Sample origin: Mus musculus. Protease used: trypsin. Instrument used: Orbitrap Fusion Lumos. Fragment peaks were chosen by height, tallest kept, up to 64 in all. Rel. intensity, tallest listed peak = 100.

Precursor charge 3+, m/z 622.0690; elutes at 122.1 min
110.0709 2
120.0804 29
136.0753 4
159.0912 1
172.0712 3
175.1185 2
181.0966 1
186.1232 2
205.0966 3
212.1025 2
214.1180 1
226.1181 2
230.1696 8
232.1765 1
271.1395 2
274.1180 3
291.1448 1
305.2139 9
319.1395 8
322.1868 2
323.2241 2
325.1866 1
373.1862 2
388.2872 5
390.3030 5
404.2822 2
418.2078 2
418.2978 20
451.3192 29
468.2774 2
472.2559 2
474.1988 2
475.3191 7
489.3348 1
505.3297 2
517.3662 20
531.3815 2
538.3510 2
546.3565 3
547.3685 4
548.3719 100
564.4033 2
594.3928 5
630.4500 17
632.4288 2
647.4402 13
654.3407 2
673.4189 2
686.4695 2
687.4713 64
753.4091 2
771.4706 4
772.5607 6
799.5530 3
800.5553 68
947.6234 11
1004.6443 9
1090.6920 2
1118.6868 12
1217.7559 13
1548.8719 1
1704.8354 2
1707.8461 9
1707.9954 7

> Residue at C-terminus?
Lysine, K.

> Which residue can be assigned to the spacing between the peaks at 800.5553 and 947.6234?
Difference 147.0681, in line with phenylalanine (F) (residue mass 147.0684).

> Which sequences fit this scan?
1. (tmtpro)-IVIGLFGNVVPK(tmtpro), 0.99

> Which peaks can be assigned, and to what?
548.3719	y2
800.5553	b5
687.4713	b4
120.0804	Imm-F
451.3192	y1
418.2978	b1
517.3662	b2
630.4500	b3
1217.7559	b9
647.4402	y3
1118.6868	b8
947.6234	b6
305.2139	intact tag
1004.6443	b7
319.1395	int FGN
772.5607	a5
390.3030	a1
205.0966	int FG
172.0712	int GN
271.1395	int GNV
186.1232	int NV-CO
418.2078	int FGNV
1090.6920	a8
214.1180	int NV

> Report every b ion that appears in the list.
b1, b2, b3, b4, b5, b6, b7, b8 and b9.

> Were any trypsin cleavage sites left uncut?
Zero missed sites.